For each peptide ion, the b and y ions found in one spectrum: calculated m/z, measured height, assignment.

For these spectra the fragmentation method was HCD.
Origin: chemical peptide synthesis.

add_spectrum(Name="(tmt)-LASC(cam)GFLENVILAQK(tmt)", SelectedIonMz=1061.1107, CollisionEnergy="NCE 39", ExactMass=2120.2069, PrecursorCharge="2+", ms2={343.254: (1000, "b1"), 376.276: (920, "y1"), 575.371: (800, "y3"), 414.291: (730, "b2"), 504.334: (620, "y2"), 688.456: (540, "y4"), 865.444: (460, "b6"), 501.323: (330, "b3"), 1221.614: (310, "b9"), 801.540: (300, "y5"), 718.376: (270, "b5"), 661.354: (250, "b4"), 978.528: (230, "b7"), 1107.571: (220, "b8"), 1320.682: (180, "b10"), 1014.651: (120, "y7"), 900.608: (80, "y6"), 1143.693: (80, "y8"), 1433.766: (80, "b11"), 1256.778: (50, "y9"), 1546.850: (30, "b12"), 1403.846: (20, "y10"), 1460.867: (20, "y11")})

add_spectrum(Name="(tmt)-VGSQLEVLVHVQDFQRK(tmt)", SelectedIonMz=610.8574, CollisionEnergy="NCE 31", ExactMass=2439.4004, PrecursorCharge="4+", ms2={643.862: (1000, "y8 2+"), 693.396: (714, "y9 2+"), 749.938: (571, "y10 2+"), 843.477: (524, "b6"), 601.351: (428, "b4"), 575.333: (381, "y7 2+"), 404.256: (333, "y4 2+"), 799.472: (333, "y11 2+"), 942.546: (333, "b7"), 429.577: (286, "y8 3+"), 714.435: (238, "b5"), 525.798: (190, "y6 2+"), 863.994: (190, "y12 2+"), 376.276: (143, "y1"), 462.600: (143, "y9 3+"), 533.317: (143, "y11 3+"), 817.459: (143, "b13 2+"), 1055.630: (143, "b8"), 500.295: (95, "y10 3+"), 576.332: (95, "y12 3+"), 646.382: (95, "b10 2+"), 1154.698: (95, "b9")})

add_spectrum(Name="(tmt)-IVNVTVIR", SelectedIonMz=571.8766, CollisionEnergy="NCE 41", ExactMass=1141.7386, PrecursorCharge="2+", ms2={175.119: (1000, "y1"), 556.366: (820, "b3"), 756.482: (520, "b5"), 343.254: (480, "b1"), 655.434: (460, "b4"), 800.499: (380, "y7"), 442.323: (300, "b2"), 701.430: (150, "y6"), 855.550: (120, "b6"), 288.203: (110, "y2"), 488.319: (80, "y4"), 587.388: (70, "y5"), 387.271: (60, "y3")})

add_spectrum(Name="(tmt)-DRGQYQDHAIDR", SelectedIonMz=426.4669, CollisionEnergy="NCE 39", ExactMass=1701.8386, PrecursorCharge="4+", ms2={546.767: (1000, "b7 2+"), 474.267: (560, "y4"), 175.119: (450, "y1"), 403.230: (360, "y3"), 489.254: (190, "b6 2+"), 290.146: (120, "y2"), 425.224: (110, "b5 2+"), 306.167: (90, "y5 2+"), 343.693: (80, "b4 2+"), 410.534: (80, "b8 3+"), 345.197: (60, "b1"), 611.326: (50, "y5"), 251.153: (40, "b2 2+"), 558.320: (40, "b3"), 615.297: (40, "b8 2+"), 279.664: (20, "b3 2+"), 509.241: (20, "y8 2+"), 510.250: (20, "b11 3+"), 726.353: (20, "y6"), 363.680: (10, "y6 2+")})

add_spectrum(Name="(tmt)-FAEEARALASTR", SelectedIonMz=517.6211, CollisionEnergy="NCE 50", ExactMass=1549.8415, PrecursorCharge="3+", ms2={175.119: (1000, "y1"), 577.318: (800, "b3"), 377.239: (700, "b1"), 448.276: (690, "b2"), 706.361: (540, "b4"), 618.357: (430, "y6"), 434.236: (410, "y4"), 547.320: (300, "y5"), 467.253: (220, "b6 2+"), 363.199: (170, "y3"), 777.398: (140, "b5"), 423.251: (130, "y8 2+"), 276.167: (110, "y2"), 502.772: (70, "b7 2+"), 559.314: (60, "b8 2+"), 487.773: (30, "y9 2+"), 933.499: (30, "b6"), 1004.536: (30, "b7"), 387.733: (20, "y7 2+"), 587.812: (10, "y11 2+")})

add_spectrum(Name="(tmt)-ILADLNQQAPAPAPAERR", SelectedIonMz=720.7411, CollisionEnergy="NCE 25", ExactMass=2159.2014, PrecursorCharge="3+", ms2={759.910: (1000, "y14 2+"), 642.402: (550, "b4"), 699.390: (190, "y6"), 482.770: (170, "y9 2+"), 964.532: (170, "y9"), 909.484: (160, "y17 2+"), 1196.684: (140, "b9"), 175.119: (120, "y1"), 331.220: (120, "y2"), 993.552: (120, "b17 2+"), 343.254: (100, "b1"), 755.486: (100, "b5"), 398.725: (90, "y7 2+"), 869.529: (90, "b6"), 518.288: (80, "y10 2+"), 796.442: (80, "y7"), 1125.646: (70, "b8"), 703.368: (60, "y13 2+"), 852.942: (60, "y16 2+"), 166.114: (50, "y2 2+"), 997.588: (50, "b7"), 527.375: (40, "b3"), 1364.774: (40, "b11"), 314.680: (30, "y5 2+"), 456.338: (30, "b2"), 628.353: (30, "y5")})

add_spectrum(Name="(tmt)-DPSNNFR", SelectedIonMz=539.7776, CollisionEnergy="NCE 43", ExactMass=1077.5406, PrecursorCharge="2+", ms2={734.358: (1000, "y6"), 345.197: (680, "b1"), 175.119: (280, "y1"), 643.325: (160, "b4"), 757.368: (130, "b5"), 529.282: (90, "b3"), 322.187: (70, "y2"), 442.250: (50, "b2"), 436.230: (30, "y3"), 637.305: (30, "y5"), 550.273: (20, "y4"), 904.436: (20, "b6"), 367.683: (10, "y6 2+")})

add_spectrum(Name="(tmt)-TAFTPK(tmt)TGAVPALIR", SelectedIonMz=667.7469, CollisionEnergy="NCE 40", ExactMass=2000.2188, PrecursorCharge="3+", ms2={667.398: (1000, "b9 2+"), 175.119: (840, "y1"), 716.932: (790, "b10 2+"), 676.435: (610, "y11 2+"), 549.323: (480, "b3"), 800.977: (480, "b12 2+"), 650.371: (470, "b4"), 402.255: (430, "b2"), 569.377: (400, "y5"), 331.218: (390, "b1"), 897.552: (360, "y9"), 796.504: (300, "y8"), 1351.862: (260, "y11"), 631.879: (250, "b8 2+"), 726.959: (170, "y12 2+"), 552.845: (140, "b6 2+"), 800.493: (140, "y13 2+"), 836.011: (140, "y14 2+"), 914.061: (120, "b14 2+"), 739.482: (90, "y7"), 765.458: (90, "b11 2+"), 288.203: (80, "y2"), 603.368: (80, "b7 2+"), 857.519: (80, "b13 2+"), 1254.810: (60, "y10"), 1452.910: (40, "y12"), 401.287: (30, "y3"), 472.324: (30, "y4"), 1333.788: (30, "b9"), 627.908: (20, "y10 2+"), 1432.856: (20, "b10"), 1599.978: (20, "y13"), 1600.946: (20, "b12"), 285.192: (10, "y5 2+")})

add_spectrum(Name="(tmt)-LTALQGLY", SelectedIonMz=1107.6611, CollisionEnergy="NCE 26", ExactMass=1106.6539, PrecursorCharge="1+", ms2={926.587: (1000, "b7"), 756.482: (870, "b5"), 628.423: (690, "b4"), 813.503: (510, "b6"), 515.339: (390, "b3"), 444.302: (180, "b2"), 343.254: (150, "b1"), 765.414: (30, "y7"), 480.245: (20, "y4"), 593.329: (10, "y5")})

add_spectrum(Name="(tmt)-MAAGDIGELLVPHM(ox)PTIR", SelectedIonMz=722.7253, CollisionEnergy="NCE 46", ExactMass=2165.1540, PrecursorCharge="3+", ms2={675.333: (1000, "b5"), 974.481: (430, "b8"), 845.439: (300, "b7"), 486.303: (220, "y4"), 432.248: (170, "b2"), 788.417: (160, "b6"), 361.211: (150, "b1"), 503.285: (130, "b3"), 175.119: (120, "y1"), 560.306: (90, "b4"), 1087.566: (60, "b9"), 288.203: (40, "y2"), 385.703: (30, "y6 2+"), 633.339: (30, "y5"), 867.451: (30, "y7"), 434.229: (10, "y7 2+"), 770.398: (10, "y6")})

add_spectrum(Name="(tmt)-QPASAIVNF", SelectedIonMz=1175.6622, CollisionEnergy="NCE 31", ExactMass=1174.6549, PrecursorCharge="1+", ms2={358.229: (1000, "b1"), 684.388: (920, "b5"), 797.472: (890, "b6"), 896.540: (450, "b7"), 613.351: (420, "b4"), 526.319: (270, "b3"), 1010.583: (230, "b8"), 818.441: (160, "y8"), 455.282: (50, "b2"), 280.129: (30, "y2")})